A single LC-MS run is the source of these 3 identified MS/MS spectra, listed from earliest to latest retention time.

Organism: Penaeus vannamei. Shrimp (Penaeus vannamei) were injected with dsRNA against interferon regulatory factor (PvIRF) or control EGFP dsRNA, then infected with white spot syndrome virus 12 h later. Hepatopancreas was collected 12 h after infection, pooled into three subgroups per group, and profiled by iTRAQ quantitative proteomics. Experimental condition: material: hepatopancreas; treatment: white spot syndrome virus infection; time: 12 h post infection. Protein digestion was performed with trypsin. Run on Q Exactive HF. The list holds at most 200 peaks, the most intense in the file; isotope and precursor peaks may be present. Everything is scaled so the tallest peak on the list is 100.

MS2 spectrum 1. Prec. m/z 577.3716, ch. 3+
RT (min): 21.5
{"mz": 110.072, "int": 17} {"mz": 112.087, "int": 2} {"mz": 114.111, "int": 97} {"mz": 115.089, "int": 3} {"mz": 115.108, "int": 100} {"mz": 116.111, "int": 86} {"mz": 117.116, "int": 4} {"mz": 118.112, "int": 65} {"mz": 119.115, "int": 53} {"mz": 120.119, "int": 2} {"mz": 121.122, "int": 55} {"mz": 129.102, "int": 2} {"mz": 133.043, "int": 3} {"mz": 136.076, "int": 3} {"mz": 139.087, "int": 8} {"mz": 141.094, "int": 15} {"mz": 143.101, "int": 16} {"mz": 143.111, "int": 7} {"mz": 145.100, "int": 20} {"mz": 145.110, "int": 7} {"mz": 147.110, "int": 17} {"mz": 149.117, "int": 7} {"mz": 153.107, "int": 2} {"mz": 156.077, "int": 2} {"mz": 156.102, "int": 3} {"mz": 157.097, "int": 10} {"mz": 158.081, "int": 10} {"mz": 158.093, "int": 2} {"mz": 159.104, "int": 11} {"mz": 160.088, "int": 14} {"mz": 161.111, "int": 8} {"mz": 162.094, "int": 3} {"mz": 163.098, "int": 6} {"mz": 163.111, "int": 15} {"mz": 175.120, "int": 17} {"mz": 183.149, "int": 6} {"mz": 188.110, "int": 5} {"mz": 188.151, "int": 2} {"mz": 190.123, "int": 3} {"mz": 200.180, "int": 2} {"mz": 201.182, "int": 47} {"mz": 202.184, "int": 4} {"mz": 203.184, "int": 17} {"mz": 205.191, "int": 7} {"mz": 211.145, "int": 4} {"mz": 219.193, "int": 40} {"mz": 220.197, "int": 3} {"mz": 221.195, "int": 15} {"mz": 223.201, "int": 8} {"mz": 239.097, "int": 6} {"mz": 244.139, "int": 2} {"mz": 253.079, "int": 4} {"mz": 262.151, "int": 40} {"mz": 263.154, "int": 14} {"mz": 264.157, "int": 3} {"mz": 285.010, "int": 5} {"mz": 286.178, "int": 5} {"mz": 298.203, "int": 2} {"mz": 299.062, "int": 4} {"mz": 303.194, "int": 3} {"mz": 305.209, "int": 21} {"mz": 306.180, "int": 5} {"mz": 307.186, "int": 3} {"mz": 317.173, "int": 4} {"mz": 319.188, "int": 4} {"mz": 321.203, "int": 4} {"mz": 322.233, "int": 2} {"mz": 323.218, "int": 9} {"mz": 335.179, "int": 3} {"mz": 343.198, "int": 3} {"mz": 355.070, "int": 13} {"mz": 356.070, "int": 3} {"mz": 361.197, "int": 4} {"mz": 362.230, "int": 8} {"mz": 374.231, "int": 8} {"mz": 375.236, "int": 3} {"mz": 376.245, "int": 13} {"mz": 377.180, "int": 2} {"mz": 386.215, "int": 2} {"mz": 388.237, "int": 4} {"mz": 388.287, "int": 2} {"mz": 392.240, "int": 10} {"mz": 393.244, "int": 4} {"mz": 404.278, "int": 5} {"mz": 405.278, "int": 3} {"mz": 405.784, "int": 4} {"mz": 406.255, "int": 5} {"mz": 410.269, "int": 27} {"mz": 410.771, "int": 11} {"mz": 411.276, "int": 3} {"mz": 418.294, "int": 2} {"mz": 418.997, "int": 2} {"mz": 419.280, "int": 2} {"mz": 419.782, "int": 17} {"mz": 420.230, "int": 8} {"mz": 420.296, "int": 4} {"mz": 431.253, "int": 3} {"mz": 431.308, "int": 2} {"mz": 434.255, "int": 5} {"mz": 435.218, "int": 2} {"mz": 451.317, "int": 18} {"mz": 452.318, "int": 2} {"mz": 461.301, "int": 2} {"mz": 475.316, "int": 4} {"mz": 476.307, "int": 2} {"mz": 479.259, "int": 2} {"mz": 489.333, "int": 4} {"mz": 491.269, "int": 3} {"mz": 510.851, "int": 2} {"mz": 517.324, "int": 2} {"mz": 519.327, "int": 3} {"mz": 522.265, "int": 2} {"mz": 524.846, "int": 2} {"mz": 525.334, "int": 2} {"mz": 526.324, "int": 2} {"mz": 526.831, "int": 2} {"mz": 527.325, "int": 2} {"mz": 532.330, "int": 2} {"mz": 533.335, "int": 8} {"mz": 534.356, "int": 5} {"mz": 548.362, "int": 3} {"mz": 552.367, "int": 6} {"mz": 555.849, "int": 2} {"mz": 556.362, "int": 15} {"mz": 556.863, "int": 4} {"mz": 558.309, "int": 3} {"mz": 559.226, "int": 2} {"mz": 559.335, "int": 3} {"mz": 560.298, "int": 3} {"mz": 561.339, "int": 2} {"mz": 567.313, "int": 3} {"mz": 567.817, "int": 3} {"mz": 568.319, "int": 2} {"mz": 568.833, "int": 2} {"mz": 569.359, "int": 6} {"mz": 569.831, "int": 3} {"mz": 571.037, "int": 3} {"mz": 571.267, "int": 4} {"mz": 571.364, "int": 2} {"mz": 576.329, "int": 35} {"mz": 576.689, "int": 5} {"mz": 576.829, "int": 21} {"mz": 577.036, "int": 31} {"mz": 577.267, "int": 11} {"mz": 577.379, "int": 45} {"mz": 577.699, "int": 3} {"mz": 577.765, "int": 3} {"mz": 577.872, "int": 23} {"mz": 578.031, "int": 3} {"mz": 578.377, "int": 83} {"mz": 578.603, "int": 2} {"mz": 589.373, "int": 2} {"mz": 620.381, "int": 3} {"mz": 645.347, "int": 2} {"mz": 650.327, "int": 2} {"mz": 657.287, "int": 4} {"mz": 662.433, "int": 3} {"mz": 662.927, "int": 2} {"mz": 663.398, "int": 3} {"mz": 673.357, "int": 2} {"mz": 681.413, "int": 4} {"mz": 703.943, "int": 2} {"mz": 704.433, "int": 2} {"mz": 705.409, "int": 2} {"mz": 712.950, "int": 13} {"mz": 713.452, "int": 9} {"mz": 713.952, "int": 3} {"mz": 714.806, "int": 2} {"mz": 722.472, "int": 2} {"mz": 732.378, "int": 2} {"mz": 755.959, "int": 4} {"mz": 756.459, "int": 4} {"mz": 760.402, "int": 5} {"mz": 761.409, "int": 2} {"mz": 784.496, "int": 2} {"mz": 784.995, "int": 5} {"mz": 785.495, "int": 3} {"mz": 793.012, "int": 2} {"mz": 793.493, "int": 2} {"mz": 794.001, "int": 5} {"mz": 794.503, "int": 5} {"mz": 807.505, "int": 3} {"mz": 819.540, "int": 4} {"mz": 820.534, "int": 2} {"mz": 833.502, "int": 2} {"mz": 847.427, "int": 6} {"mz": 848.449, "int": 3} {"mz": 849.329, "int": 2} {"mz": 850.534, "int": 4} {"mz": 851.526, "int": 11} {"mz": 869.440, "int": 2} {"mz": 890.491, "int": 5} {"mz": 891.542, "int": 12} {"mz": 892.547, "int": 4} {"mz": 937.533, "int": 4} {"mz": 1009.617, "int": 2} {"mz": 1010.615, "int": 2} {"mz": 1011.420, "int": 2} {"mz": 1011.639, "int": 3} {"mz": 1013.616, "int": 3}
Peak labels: y1 +K[+304.2054] 451.317; y2 +T 552.367; y3 +E 681.413; y4 +I 794.503; y5 +P 891.542; y6^2 +K[+304.2054] 662.433; b1 +[+304.2054]-T 406.255; b2^2 +K[+304.2054] 419.782; b4^2 +PI 524.846; b5^2 +E 589.373; y2-H2O 534.356; y3-H2O 663.398; p-H2O^3 571.037; p-NH3^3 571.364; p^3 577.036; reporter ion 114.111; reporter ion 115.108; reporter ion 116.111; reporter ion 117.116; reporter ion 118.112; reporter ion 119.115; reporter ion 120.119; reporter ion 121.122; y1 M+1 452.318; y5 M+1 892.547
Likeliest peptide: [+304.2054]-TK[+304.2054]PIETK[+304.2054] with an M+1 precursor
Confidence: 90%
Competing matches: none
Monoisotopic mass: 1728.0913 Da | Share of listed intensity explained: 33%

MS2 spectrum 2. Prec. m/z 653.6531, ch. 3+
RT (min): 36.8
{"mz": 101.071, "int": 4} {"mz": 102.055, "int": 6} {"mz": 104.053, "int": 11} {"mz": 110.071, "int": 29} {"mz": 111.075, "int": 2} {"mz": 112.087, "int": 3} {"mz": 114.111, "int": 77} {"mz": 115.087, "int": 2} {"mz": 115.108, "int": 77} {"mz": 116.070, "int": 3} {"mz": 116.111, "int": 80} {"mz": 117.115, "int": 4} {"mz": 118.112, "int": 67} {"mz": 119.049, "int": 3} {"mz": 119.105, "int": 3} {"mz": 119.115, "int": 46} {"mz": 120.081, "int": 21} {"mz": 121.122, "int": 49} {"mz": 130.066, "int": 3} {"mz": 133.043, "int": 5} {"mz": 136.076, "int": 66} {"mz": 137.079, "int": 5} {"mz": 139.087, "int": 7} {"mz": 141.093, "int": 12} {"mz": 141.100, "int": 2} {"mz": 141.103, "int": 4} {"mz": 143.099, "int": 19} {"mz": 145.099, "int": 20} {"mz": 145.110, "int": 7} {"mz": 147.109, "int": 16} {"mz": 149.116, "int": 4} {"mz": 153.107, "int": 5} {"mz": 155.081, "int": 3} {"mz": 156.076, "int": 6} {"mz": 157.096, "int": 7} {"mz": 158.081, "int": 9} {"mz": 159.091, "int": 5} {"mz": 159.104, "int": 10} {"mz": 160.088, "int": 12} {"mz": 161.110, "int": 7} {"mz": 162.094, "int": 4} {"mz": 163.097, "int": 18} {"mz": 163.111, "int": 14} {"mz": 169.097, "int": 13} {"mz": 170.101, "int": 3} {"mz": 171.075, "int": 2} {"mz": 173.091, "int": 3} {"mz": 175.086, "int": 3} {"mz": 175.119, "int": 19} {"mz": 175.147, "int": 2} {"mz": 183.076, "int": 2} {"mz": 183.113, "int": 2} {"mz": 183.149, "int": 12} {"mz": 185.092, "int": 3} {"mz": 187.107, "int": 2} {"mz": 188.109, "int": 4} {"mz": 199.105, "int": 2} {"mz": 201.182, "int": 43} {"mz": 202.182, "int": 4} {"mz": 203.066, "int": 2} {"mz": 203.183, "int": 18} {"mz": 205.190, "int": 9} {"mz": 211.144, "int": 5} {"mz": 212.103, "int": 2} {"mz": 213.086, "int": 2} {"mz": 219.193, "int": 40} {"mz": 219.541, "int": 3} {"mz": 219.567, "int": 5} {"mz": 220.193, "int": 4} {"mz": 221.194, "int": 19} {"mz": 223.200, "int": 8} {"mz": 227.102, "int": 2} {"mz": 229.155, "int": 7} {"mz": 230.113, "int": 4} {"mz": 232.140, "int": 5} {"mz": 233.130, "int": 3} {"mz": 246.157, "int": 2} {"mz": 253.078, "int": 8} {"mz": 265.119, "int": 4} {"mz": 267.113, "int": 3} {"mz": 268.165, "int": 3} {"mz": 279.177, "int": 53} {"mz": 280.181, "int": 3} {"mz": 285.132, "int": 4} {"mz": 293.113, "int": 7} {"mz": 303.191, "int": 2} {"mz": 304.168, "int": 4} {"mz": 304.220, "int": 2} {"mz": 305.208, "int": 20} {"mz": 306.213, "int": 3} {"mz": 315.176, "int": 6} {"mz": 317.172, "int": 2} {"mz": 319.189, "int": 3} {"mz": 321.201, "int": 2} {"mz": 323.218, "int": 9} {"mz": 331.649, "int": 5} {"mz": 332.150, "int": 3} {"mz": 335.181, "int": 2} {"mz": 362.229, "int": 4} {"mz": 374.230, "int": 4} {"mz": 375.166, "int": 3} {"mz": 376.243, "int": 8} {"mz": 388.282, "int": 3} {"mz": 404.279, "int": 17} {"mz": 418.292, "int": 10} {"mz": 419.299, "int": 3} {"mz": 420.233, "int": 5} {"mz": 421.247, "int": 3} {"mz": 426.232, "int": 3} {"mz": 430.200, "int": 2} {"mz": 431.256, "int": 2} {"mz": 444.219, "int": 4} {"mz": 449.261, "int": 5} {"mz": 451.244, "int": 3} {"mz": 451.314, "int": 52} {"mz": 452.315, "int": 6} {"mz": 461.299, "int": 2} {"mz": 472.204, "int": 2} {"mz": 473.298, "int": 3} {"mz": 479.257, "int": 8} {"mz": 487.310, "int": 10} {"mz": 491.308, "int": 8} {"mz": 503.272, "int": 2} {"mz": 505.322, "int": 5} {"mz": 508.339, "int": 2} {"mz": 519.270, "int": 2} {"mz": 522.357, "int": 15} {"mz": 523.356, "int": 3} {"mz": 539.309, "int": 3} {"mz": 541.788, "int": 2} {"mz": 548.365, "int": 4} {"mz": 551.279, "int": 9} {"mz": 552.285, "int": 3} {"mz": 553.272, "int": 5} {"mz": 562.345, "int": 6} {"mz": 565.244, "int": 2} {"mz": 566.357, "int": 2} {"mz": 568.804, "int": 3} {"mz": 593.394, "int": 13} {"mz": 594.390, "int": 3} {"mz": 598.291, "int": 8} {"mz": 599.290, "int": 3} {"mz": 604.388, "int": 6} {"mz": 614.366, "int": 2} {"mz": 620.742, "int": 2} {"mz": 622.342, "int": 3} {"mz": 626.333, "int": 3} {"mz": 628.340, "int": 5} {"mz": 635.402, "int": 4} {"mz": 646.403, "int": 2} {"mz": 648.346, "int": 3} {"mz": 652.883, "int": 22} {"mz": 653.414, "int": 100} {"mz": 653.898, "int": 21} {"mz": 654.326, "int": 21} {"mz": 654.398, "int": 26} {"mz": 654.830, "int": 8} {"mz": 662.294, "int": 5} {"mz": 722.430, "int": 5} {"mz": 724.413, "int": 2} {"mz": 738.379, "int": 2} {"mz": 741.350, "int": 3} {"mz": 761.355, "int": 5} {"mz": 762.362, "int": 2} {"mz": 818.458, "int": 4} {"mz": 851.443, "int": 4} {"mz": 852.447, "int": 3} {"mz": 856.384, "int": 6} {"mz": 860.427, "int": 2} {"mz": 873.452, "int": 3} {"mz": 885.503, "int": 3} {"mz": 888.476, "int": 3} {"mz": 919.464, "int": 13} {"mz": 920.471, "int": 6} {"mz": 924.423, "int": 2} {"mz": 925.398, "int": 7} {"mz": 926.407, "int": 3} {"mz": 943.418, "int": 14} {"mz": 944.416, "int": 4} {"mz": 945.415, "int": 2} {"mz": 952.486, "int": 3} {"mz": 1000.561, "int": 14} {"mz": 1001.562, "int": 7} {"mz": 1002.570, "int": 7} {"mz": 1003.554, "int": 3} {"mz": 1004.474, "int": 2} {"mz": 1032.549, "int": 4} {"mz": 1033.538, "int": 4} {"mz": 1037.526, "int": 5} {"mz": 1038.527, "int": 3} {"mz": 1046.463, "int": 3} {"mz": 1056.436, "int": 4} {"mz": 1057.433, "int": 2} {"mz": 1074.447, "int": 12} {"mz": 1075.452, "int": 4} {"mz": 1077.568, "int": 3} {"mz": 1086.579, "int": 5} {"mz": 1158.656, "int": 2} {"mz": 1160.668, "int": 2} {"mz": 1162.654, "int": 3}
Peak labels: y1 +K[+304.2054] 451.314; y2 +A 522.357; y3 +A 593.394; y4 +E 722.430; y5 +Y 885.503; b1 +[+304.2054]-C[+71.0371] 479.257; b2 +F 626.333; b3 +D 741.350; b4 +D 856.384; b5 +S 943.418; b6 +M 1074.447; y2-NH3 505.322; b5-H2O 925.398; b6-H2O 1056.436; a6 1046.463; Imm-E 102.055; Imm-M 104.053; Imm-Y 136.076; reporter ion 114.111; reporter ion 115.108; reporter ion 116.111; reporter ion 117.115; reporter ion 118.112; reporter ion 119.105; reporter ion 119.115; reporter ion 121.122; Imm-Y M+1 137.079; y1 M+1 452.315; y2 M+1 523.356; b5-H2O M+1 926.407; b5 M+1 944.416; b5 M+2 945.415; b6-H2O M+1 1057.433; b6 M+1 1075.452
Likeliest peptide: [+304.2054]-C[+71.0371]FDDSMYEAAK[+304.2054]
Confidence: 90%
Competing matches: none
Monoisotopic mass: 1957.9375 Da | Share of listed intensity explained: 36%

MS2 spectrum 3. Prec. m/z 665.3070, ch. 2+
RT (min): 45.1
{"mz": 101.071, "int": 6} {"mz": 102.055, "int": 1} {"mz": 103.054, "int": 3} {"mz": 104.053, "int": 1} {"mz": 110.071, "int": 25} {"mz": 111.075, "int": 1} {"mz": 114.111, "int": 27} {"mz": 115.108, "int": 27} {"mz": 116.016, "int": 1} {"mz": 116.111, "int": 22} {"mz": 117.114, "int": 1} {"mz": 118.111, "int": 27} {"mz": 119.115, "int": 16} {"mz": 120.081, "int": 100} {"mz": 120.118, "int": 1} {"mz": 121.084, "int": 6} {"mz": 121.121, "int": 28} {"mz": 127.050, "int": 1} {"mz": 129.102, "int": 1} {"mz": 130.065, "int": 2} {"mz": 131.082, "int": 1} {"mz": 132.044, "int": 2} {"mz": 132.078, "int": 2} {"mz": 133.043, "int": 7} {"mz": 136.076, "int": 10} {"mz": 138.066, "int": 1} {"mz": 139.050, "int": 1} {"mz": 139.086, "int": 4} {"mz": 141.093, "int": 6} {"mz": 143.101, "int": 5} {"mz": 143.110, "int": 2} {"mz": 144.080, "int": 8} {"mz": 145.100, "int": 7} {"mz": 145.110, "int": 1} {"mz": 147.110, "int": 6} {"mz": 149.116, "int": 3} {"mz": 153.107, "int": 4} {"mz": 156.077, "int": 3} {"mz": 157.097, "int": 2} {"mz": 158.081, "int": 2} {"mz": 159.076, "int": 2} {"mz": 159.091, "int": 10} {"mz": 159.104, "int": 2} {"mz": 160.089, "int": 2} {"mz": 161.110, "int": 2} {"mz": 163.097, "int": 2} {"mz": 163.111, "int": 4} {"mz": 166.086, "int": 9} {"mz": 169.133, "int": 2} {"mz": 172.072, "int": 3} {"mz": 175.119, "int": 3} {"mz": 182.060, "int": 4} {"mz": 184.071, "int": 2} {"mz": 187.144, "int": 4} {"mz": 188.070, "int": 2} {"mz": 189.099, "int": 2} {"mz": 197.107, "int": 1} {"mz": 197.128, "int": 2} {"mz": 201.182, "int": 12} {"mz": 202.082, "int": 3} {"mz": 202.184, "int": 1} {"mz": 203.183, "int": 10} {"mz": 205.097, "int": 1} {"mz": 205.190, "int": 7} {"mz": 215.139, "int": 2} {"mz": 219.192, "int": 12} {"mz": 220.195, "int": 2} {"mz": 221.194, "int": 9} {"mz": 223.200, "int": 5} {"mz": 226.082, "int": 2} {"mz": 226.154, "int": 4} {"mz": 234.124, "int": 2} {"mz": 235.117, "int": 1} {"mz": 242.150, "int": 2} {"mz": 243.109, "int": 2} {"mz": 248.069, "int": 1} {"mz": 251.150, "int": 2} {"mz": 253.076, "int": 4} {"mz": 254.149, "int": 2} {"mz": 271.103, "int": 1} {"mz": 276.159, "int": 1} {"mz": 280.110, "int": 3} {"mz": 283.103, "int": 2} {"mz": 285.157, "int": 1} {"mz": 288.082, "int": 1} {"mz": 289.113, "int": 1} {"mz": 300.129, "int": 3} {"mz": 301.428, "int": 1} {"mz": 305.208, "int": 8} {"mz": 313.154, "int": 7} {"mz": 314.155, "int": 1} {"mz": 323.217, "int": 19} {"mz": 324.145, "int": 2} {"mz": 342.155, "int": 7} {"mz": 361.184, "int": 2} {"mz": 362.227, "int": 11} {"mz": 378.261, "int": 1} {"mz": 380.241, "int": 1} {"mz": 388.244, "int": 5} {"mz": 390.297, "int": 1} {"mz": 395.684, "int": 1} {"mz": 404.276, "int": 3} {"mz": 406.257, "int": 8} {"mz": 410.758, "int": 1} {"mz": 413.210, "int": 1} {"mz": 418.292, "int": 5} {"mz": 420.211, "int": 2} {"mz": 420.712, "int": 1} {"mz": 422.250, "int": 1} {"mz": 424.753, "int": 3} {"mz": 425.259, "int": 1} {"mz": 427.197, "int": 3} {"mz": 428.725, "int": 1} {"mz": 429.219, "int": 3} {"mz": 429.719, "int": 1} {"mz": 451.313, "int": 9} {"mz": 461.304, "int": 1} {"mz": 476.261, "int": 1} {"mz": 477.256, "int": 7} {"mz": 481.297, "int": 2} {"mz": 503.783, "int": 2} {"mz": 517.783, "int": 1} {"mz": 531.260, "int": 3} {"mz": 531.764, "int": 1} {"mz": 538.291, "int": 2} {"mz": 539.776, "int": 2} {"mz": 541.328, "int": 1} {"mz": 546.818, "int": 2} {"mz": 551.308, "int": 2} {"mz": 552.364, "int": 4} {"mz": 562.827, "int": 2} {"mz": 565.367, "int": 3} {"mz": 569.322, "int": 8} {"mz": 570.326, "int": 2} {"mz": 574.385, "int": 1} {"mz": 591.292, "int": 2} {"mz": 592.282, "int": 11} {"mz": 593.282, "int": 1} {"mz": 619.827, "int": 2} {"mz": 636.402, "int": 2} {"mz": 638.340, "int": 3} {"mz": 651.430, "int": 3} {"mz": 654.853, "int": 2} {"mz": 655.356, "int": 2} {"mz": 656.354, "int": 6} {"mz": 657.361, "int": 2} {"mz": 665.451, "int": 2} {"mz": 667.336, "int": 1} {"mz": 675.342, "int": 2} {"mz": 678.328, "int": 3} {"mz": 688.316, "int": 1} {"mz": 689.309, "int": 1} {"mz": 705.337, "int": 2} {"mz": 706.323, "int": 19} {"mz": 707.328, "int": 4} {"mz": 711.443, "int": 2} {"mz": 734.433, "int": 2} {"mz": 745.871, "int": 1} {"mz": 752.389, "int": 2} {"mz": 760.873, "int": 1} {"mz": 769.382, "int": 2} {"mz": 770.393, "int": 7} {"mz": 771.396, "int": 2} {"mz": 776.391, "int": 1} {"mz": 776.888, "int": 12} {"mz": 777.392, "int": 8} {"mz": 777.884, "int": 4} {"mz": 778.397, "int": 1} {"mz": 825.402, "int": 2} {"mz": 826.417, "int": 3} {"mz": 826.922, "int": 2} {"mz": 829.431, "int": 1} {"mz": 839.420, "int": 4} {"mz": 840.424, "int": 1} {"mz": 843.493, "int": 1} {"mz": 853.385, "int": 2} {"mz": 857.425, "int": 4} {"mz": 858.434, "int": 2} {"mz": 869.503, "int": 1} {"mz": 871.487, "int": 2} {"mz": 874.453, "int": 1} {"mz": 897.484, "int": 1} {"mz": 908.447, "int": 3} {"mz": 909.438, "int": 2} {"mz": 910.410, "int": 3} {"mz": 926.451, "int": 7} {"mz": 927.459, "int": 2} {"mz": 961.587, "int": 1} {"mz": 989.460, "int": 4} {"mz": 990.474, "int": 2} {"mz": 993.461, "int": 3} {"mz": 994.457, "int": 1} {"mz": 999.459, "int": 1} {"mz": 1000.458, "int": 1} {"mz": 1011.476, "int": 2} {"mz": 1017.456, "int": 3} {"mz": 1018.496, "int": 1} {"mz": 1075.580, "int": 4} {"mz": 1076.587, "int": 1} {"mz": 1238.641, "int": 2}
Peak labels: y1 +F 166.086; y2 +F 313.154; b1 +[+304.2054]-T 406.257; b2 +Y 569.322; b3 +S 656.354; b4 +N 770.393; b5 +S 857.425; b6 +C[+57.0215] 1017.456; b2-H2O 551.308; b3-H2O 638.340; b4-H2O 752.389; b5-H2O 839.420; b6-H2O 999.459; a1 378.261; a2 541.328; a5 829.431; a6 989.460; Imm-C(cam) 133.043; Imm-Y 136.076; reporter ion 114.111; reporter ion 115.108; reporter ion 116.111; reporter ion 117.114; reporter ion 118.111; reporter ion 119.115; reporter ion 120.118; reporter ion 121.121; y2 M+1 314.155; b2 M+1 570.326; b3 M+1 657.361; b4 M+1 771.396; b5-H2O M+1 840.424; b5 M+1 858.434; b6-H2O M+1 1000.458
Likeliest peptide: [+304.2054]-TYSNSC[+57.0215]FF
Confidence: 90%
Competing matches: none
Monoisotopic mass: 1328.6014 Da | Share of listed intensity explained: 29%